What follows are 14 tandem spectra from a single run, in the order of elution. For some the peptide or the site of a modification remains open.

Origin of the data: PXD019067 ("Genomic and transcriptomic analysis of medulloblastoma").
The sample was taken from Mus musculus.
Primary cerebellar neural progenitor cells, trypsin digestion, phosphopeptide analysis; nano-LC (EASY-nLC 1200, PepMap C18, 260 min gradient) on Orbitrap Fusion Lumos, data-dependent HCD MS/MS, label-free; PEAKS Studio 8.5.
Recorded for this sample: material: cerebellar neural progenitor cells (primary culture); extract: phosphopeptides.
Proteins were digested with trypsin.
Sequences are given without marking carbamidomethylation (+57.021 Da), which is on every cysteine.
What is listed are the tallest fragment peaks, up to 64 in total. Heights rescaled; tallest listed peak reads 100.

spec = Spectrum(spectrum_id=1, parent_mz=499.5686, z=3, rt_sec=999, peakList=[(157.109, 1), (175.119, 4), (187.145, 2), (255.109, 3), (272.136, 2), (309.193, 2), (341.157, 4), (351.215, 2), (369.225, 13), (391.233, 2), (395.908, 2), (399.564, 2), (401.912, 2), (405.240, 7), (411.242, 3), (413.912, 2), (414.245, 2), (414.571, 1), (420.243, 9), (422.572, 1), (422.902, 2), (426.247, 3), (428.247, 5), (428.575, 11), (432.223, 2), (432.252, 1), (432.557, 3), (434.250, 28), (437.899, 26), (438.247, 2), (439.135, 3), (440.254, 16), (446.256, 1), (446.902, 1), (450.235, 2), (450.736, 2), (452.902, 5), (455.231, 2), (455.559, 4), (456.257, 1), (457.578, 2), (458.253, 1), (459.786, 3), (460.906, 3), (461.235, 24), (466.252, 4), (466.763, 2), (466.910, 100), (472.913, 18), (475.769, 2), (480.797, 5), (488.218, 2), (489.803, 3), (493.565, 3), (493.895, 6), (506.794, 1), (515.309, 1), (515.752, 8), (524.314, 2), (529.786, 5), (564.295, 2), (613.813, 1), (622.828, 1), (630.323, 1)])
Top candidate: no peptide assigned
Neutral mass: 1495.684 Da

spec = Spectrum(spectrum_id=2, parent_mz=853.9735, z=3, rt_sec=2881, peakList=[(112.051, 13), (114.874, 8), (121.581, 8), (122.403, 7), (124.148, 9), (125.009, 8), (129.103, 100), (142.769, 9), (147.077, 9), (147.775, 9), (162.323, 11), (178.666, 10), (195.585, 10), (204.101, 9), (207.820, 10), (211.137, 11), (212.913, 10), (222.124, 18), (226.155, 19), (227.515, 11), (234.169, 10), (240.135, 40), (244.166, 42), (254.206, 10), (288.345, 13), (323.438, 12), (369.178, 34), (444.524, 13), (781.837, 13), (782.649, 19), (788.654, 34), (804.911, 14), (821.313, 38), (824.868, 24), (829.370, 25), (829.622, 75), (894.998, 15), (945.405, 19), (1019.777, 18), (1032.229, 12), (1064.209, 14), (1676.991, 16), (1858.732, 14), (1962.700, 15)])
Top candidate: no reliable match
Neutral mass: 2558.899 Da

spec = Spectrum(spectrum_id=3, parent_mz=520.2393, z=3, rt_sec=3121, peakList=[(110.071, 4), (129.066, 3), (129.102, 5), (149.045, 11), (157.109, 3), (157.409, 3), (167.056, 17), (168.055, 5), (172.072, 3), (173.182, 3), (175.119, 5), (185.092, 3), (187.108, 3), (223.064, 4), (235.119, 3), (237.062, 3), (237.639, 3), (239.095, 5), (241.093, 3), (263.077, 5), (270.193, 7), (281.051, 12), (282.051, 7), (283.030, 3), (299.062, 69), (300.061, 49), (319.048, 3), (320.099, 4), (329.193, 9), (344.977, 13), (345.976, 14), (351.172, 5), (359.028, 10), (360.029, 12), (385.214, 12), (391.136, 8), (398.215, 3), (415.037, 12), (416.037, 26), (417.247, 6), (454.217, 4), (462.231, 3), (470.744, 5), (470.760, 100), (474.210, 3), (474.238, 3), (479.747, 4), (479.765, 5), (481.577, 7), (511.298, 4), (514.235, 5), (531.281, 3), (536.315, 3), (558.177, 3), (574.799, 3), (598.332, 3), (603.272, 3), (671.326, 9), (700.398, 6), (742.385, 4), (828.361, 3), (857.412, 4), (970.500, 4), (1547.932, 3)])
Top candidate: QQPHLDSGSLS[+79.9663]PGR
Estimated probability: 85%
Other candidates: something else (confidence 15%)
Elemental formula: C61H100N21O25P | Error: +1.5 ppm | Bond coverage: 3 of 13 | Source protein: Protein patched homolog 1 (Ptch1, Q61115) | Position in protein: 1270-1283 | Protein's organism: Mus musculus | Neutral mass: 1557.696 Da | Residues whose order the peaks leave open: Q1-P3, H4-S11, P12-G13
Explained peaks:
- immonium H, 110.071
- y1-H2O, 157.109
- y1, 175.119
- y3, 329.193
- b6-H2O^2, 351.172
- y4-H3PO4, 398.215
- b4-NH3, 474.210
- y5-H3PO4, 511.298
- p-H2O^3, 514.235
- y6-H3PO4, 598.332
- y11^2, 603.272
- y8-H3PO4, 742.385
- y9-H3PO4, 857.412
- y10-H3PO4, 970.500

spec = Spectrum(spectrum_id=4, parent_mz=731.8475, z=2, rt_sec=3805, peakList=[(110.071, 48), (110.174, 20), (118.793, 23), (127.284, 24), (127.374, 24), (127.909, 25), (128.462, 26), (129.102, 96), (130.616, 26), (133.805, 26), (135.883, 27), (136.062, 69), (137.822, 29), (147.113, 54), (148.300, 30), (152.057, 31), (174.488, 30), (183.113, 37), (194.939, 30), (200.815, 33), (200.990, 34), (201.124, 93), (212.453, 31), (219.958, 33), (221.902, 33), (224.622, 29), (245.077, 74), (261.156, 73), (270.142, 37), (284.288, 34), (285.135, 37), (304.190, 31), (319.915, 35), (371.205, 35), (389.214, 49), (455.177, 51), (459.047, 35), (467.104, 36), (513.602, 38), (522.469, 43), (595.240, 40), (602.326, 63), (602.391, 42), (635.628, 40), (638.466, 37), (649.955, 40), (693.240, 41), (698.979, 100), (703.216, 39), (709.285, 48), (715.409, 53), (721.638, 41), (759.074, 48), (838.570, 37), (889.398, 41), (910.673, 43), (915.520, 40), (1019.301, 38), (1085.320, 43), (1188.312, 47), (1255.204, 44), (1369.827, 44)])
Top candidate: EVDEQM[+15.9949]LNVQNK
Estimated probability: 85%
Other candidates: something else (confidence 15%)
Elemental formula: C59H99N17O24S | Error: +2.4 ppm | Bond coverage: 5 of 11 | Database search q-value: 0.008 | Neutral mass: 1461.680 Da | Residues whose order the peaks leave open: E1-M6, N8-V9
Explained peaks:
- y1-H2O, 129.102
- y1, 147.113
- a2, 201.124
- y2, 261.156
- y3-H2O, 371.205
- y3, 389.214
- b4-H2O, 455.177
- y5, 602.326
- y6, 715.409

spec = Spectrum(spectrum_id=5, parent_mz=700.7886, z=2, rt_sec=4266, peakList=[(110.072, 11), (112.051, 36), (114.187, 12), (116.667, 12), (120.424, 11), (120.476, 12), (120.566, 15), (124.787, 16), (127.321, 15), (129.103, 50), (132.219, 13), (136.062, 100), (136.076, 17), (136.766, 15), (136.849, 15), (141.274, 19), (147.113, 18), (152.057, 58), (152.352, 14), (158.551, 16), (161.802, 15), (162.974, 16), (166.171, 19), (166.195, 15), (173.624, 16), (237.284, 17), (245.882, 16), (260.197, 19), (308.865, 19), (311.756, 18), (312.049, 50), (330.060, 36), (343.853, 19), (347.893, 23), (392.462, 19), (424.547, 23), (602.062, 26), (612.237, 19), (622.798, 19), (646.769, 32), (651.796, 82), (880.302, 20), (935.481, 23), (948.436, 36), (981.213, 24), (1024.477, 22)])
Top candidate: unknown
Neutral mass: 1399.563 Da

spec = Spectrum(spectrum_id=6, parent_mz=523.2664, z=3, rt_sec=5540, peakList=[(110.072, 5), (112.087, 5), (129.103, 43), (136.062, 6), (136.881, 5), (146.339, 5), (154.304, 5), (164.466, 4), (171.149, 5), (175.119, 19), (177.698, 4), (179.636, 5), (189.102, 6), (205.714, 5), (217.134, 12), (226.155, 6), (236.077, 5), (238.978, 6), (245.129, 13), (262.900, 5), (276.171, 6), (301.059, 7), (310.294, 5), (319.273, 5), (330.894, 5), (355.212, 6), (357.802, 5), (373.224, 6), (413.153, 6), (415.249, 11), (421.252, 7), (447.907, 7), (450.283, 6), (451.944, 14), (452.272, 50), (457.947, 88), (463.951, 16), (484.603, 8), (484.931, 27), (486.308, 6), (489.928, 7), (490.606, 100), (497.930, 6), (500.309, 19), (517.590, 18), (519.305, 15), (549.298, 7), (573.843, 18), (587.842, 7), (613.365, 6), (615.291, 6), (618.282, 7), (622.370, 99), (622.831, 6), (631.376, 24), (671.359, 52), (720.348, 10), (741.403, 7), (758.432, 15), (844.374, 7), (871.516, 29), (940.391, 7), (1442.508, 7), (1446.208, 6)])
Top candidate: KPFKLS[+79.9663]GLS[+79.9663]FKR
Estimated probability: 85%
Other candidates: something else (confidence 15%)
Elemental formula: C67H112N18O21P2 | Error: +3.1 ppm | Bond coverage: 5 of 11 | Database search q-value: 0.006 | Source protein: MARCKS-related protein (Marcksl1, P28667) | Position in protein: 96-107 | Protein's organism: Mus musculus | Neutral mass: 1566.777 Da | Residues whose order the peaks leave open: K4-S9, F10-K11
Explained peaks:
- immonium R-NH3, 112.087
- y1, 175.119
- y3-NH3^2, 217.134
- b2, 226.155
- b3-H2O, 355.212
- b3, 373.224
- y3, 450.283
- int PFKL, 486.308
- p-H3PO4^3, 490.606
- p-NH3^3, 517.590
- y4-H3PO4, 519.305
- y9-H3PO4^2, 549.298
- y10-H3PO4^2, 622.831
- y11-H3PO4^2, 671.359
- y11^2, 720.348

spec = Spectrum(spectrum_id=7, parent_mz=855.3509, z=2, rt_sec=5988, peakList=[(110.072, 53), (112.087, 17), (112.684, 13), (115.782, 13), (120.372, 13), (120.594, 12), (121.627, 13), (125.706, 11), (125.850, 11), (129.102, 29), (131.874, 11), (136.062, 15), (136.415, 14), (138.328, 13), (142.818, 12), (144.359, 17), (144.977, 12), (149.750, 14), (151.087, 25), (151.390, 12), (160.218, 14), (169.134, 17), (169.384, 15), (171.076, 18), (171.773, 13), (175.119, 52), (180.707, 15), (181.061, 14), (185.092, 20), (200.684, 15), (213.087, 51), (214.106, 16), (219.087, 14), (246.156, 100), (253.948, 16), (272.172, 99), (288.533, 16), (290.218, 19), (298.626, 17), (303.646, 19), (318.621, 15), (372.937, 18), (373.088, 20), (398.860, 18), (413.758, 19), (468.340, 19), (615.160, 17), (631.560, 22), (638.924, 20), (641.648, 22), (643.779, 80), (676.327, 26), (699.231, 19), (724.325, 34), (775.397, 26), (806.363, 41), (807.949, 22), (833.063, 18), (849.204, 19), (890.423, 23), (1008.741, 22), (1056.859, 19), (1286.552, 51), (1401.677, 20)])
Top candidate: IPDPDS[+79.9663]DDVSEVDAR
Estimated probability: 90%
Elemental formula: C66H105N18O33P | Error: +2.5 ppm | Bond coverage: 5 of 14 | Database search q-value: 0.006 | Source protein: SWI/SNF-related matrix-associated actin-dependent regulator of chromatin subfamily A member 4 (Smarca4, Q3TKT4) | Position in protein: 690-704 | Protein's organism: Mus musculus | Neutral mass: 1708.687 Da | Residues whose order the peaks leave open: I1-D7, S10-D13
Explained peaks:
- immonium R-NH3, 112.087
- y1, 175.119
- y2, 246.156
- y12-H3PO4^2, 643.779
- y6, 676.327
- y7, 775.397
- p-H3PO4^2, 806.363
- y8, 890.423
- y12-H3PO4, 1286.552

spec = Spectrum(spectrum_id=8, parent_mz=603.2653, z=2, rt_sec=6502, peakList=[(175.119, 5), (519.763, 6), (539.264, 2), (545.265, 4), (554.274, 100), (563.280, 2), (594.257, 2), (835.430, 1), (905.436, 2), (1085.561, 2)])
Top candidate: unassigned
Neutral mass: 1204.516 Da

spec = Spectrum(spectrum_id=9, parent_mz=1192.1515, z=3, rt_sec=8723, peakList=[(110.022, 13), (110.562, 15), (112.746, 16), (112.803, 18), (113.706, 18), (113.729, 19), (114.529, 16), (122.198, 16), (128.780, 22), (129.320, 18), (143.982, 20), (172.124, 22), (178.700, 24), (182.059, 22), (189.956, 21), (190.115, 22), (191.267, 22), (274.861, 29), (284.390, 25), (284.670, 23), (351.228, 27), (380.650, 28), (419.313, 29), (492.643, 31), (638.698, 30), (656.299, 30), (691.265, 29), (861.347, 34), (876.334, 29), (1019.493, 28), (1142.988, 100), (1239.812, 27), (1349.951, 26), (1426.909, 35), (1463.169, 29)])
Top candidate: unidentified
Neutral mass: 3573.433 Da

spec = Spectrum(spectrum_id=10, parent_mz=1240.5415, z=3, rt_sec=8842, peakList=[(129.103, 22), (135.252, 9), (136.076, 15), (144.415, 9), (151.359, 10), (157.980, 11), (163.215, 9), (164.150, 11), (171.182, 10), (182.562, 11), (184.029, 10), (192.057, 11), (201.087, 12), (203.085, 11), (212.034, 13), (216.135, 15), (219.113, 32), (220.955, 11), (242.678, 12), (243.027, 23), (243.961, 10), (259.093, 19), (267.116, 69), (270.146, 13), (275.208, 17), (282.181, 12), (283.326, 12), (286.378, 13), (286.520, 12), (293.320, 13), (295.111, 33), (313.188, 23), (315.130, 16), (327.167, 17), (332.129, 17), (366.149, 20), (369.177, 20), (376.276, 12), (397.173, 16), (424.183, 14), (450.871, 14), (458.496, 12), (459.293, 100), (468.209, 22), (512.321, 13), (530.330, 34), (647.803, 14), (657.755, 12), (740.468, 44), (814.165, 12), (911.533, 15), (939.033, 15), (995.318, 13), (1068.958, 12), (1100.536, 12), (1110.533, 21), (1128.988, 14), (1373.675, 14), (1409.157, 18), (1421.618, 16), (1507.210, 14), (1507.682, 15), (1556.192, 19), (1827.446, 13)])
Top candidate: YMAENPTAGVVQEEEEDNLEYDS[+79.9663]DGNPIAPSKK
Estimated probability: 85%
Other candidates: something else (confidence 15%)
Elemental formula: C154H236N39O64PS | Error: +4.2 ppm | Bond coverage: 9 of 32 | Source protein: ATP-dependent RNA helicase DDX42 (Ddx42, Q810A7) | Position in protein: 163-195 | Protein's organism: Mus musculus | Neutral mass: 3718.603 Da | Residues whose order the peaks leave open: Y1-M2, E4-N5, P6-A8, G9-D24, G25-N26, P27-I28, P30-S31
Explained peaks:
- y1-H2O, 129.103
- immonium Y, 136.076
- a2, 267.116
- int PTA, 270.146
- y2, 275.208
- int PIA, 282.181
- b2, 295.111
- int PSK, 313.188
- int AEN, 315.130
- int PTAG, 327.167
- int MAE, 332.129
- b3, 366.149
- y4, 459.293
- y5-H2O, 512.321
- y5, 530.330
- y7, 740.468
- y9, 911.533
- y13-H3PO4, 1373.675
- y25^2, 1421.618
- y28-H3PO4^2, 1507.210
- y28^2, 1556.192

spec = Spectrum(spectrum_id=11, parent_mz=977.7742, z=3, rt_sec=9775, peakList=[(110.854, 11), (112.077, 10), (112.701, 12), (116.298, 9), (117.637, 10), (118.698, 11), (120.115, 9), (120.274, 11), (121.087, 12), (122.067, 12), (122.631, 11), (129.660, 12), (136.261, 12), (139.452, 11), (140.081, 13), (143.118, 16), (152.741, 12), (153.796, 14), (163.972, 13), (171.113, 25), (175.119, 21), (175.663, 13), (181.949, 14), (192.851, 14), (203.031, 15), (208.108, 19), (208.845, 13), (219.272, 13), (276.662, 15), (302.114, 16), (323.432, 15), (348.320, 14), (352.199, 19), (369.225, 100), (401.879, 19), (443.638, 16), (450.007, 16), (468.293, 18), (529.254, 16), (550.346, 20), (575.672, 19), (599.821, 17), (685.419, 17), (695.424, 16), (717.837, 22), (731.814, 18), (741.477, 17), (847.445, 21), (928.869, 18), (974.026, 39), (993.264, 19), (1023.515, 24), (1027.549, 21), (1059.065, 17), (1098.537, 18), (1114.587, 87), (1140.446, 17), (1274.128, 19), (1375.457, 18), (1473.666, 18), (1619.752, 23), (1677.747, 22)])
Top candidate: not identified
Neutral mass: 2930.301 Da

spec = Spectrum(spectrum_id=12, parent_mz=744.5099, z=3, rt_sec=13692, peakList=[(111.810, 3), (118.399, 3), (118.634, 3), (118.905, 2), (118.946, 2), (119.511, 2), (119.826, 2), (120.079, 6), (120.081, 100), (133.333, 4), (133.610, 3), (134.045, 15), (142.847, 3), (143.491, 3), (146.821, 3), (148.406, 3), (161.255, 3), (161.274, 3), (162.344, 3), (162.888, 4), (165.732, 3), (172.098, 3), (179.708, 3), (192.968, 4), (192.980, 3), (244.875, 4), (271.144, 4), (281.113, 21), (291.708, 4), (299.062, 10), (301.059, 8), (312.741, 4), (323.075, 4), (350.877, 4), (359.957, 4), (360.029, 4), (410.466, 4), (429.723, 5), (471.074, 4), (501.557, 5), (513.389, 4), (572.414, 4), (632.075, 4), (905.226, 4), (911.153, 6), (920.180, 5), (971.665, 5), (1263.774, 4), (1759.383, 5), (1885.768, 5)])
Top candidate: unassigned
Neutral mass: 2230.508 Da

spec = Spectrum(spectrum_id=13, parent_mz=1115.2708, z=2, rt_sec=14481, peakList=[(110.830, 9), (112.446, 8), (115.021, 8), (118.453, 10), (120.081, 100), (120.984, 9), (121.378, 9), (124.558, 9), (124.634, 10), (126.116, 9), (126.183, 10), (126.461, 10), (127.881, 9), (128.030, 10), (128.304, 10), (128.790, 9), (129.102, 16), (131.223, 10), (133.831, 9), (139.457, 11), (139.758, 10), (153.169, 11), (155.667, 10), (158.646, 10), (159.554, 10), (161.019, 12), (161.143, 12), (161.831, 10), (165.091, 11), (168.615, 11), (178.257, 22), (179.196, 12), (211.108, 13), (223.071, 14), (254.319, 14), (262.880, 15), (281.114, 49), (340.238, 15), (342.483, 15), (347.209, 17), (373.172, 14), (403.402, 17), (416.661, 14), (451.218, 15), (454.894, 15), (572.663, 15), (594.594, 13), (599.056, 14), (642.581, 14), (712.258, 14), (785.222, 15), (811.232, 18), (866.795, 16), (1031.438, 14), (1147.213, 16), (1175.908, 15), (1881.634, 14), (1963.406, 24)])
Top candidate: unassigned
Neutral mass: 2228.527 Da

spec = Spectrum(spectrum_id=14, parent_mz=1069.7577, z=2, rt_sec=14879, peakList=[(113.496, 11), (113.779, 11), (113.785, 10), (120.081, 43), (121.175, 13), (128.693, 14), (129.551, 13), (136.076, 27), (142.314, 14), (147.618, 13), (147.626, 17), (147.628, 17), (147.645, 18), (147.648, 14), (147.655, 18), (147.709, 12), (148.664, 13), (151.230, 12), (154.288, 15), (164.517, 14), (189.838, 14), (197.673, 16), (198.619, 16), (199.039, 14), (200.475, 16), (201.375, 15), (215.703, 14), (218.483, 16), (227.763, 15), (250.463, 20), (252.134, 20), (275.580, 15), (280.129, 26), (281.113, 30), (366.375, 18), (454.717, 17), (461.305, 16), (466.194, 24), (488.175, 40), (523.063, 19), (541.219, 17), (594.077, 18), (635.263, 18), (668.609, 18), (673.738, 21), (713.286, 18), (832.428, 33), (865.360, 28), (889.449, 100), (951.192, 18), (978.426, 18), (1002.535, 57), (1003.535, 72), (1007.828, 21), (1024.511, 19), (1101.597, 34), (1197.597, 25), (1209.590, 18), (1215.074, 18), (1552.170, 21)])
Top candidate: none found
Neutral mass: 2137.501 Da